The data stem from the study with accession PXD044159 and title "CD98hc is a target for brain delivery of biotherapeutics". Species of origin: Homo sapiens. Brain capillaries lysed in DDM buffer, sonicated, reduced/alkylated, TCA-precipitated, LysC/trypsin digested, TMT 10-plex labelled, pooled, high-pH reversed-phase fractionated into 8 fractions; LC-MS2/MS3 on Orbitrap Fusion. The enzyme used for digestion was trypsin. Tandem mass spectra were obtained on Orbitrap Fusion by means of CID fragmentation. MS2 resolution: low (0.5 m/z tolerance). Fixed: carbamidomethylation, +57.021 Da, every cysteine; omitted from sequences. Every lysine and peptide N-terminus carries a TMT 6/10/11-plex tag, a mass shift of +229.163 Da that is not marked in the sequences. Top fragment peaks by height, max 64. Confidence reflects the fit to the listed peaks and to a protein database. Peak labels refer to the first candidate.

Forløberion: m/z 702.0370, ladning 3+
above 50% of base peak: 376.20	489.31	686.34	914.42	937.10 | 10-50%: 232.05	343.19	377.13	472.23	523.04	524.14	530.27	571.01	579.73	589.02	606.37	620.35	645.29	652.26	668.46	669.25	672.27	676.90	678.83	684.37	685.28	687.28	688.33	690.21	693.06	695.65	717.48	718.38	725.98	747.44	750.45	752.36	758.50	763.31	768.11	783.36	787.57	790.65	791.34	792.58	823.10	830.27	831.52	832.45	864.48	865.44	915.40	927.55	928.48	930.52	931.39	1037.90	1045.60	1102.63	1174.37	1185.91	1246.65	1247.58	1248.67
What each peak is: 232.05 [y2 +GR]; 752.36 [y6]; 865.44 [y7 +L]; 530.27 [y9(2+) +GH]; 1174.37 [y10 +D]; 343.19 [b1 +I]; 717.48 [b4 +LFN]; 930.52 [b6 +NV]; 1045.60 [b7 +D]; 1102.63 [b8 +G]; 620.35 [b9(2+) +H]; 676.90 [b10(2+) +L]; 758.50 [b11(2+) +Y]; 823.10 [b12(2+) +E]; 937.10 [b14(2+) +LD]; 718.38 [b4 iso1]
Leading candidate: ILFNNVDGHLYELDGR (99%)
PTMs: only the fixed ones; Formula: C92[13C]4H147N24[15N]O28; Monoisotopic mass: 2103.0952 Da; Error: -2.9 ppm; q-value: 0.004; Protein: Ubiquitin carboxyl-terminal hydrolase isozyme L1 (UCHL1, P09936); Protein positions: 163-178; Taxon: Homo sapiens; Precursor neutral mass: 2103.089 Da; Stretches of unproven order: L2-N4, N5-V6, L13-D14, G15-R16